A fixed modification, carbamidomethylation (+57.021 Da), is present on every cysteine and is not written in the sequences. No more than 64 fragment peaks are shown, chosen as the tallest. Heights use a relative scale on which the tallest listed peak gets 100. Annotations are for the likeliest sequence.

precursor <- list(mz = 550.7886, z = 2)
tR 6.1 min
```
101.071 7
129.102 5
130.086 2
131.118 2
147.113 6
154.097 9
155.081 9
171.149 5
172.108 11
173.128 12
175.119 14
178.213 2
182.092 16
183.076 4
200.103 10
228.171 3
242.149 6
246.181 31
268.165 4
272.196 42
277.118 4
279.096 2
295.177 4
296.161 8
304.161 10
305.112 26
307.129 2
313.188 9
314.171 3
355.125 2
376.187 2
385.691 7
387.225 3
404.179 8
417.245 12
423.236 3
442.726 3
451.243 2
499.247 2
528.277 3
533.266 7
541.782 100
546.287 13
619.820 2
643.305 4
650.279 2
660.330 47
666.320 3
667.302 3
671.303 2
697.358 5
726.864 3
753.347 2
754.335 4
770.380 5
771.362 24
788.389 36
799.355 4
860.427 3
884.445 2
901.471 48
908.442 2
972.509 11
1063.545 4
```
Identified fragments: 101.071 [a1] | 172.108 [a2] | 175.119 [y1] | 182.092 [b2-H2O] | 183.076 [b2-NH3] | 200.103 [b2] | 242.149 [internal LQ] | 295.177 [b3-H2O] | 296.161 [b3-NH3] | 304.161 [y2] | 313.188 [b3] | 385.691 [y6-H2O^2] | 417.245 [y3] | 423.236 [b4-H2O] | 442.726 [y7-NH3^2] | 451.243 [y7^2] | 528.277 [y4-H2O] | 541.782 [precursor-H2O^2] | 546.287 [y4] | 643.305 [y5-NH3] | 660.330 [y5] | 666.320 [b6-H2O] | 667.302 [b6-NH3] | 770.380 [y6-H2O] | 771.362 [y6-NH3] | 788.389 [y6] | 884.445 [y7-NH3] | 901.471 [y7] | 908.442 [b8-H2O] | 972.509 [y8]
Interpretation: QALQNELER (very strong, 99%)
Chemical formula: C45H77N15O17
Monoisotopic mass: 1099.5622 Da
Error: +0.4 ppm
Matched intensity: 66%
Bonds covered: 8 of 8
Precursor neutral mass: 1099.563 Da

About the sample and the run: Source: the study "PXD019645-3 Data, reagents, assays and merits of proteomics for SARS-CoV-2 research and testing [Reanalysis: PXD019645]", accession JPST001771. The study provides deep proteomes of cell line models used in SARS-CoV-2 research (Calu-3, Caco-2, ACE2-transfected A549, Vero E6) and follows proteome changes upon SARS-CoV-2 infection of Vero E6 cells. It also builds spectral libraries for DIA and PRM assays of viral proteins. Recorded for this sample: material: cells. The digest was prepared with trypsin. The peptides were measured on Orbitrap Fusion Lumos.